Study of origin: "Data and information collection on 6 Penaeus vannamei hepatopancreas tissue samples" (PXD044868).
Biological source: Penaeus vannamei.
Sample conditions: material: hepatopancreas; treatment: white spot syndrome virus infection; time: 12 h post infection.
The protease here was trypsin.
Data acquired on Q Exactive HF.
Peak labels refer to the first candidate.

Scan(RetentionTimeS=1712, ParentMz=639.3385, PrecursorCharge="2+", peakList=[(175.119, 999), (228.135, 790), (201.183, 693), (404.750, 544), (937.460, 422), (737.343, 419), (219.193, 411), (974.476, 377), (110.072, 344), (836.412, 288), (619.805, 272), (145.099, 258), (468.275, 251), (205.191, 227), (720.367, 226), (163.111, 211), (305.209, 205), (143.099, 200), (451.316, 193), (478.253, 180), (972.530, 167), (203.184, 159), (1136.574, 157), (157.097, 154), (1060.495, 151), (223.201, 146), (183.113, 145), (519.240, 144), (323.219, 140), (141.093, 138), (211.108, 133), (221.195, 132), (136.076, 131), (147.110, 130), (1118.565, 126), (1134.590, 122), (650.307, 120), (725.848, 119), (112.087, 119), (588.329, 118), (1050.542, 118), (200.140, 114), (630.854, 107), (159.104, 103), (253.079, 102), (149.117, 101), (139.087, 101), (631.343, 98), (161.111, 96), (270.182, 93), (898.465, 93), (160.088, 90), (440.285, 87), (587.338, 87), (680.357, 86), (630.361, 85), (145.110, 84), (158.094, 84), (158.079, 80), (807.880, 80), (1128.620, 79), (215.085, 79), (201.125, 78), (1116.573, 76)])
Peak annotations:
m/z 112.087: R-NH3 immonium
m/z 158.094: y1-NH3
m/z 175.119: y1
m/z 200.140: a2
m/z 211.108: b2-NH3
m/z 228.135: b2
m/z 650.307: y6
m/z 737.343: y7
m/z 836.412: y8
m/z 937.460: y9
m/z 1050.542: y10
Matches:
* LNITVSSSATER: 99%
PTMs: none
Theoretical neutral mass: 1276.6623 Da
Precursor error: +0.1 ppm
Matched intensity: 29%
Bonds covered: 6 of 11
Taxon: Penaeus vannamei
Neutral mass: 1276.662 Da
Order not fixed by the main ion series: L1-N2, S7-E11